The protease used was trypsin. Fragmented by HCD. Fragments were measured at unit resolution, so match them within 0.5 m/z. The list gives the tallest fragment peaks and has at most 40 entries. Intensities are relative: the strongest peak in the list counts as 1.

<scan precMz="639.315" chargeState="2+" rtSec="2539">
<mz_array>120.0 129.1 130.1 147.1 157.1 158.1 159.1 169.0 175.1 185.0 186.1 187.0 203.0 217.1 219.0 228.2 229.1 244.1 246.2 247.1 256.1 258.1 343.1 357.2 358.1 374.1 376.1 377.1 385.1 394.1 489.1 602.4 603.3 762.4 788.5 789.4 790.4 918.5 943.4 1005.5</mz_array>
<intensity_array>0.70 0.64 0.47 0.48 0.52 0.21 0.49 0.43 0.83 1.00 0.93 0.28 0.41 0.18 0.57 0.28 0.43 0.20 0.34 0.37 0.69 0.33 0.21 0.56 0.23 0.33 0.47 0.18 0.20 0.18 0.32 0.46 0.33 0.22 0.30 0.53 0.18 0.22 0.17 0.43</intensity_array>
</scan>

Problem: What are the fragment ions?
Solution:
ion	m/z
y1+	147.1
y2+	246.2
y3+	374.1
y4+	489.1
y5+	602.4
y7+	788.5
b2+	203.0
b8+	789.4
y1-H2O+	129.1
y2-H2O+	228.2
b2-H2O+	185.0
b3-H2O+	256.1
b4-H2O+	343.1
a2+	175.1
b8+ iso1	790.4

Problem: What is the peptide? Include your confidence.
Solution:
1. DSASESVLDQVK (0.99)

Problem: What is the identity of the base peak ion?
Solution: The ion b2-H2O+ gives the peak at m/z 185.0; it corresponds to the first 2 residues (DS), charge 1+ after loss of water.

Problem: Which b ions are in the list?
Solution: b2 and b8.